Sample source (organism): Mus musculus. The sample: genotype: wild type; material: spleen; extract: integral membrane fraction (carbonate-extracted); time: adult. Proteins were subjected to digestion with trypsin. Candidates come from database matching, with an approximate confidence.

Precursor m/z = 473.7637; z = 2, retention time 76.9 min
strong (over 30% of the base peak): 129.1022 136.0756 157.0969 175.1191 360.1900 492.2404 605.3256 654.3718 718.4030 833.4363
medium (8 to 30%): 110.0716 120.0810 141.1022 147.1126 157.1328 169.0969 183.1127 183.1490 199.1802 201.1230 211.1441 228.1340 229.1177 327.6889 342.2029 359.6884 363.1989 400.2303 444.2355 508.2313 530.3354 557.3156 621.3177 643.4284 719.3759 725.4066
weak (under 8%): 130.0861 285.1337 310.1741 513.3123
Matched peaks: 175.1191 = y1 +R, 363.1989 = y3 +TS, 492.2404 = y4 +E, 605.3256 = y5 +L, 718.4030 = y6 +L, 833.4363 = y7 +D, 229.1177 = b2 +LD, 342.2029 = b3 +L, 201.1230 = a2
Putative IDs:
1) LDLLETSR: 99%
Modified residues: none
Molecular formula: C40H71N11O15
Precursor error: -0.3 ppm
Share of listed intensity explained: 32%
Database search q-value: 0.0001
Order taken from the database: T6-S7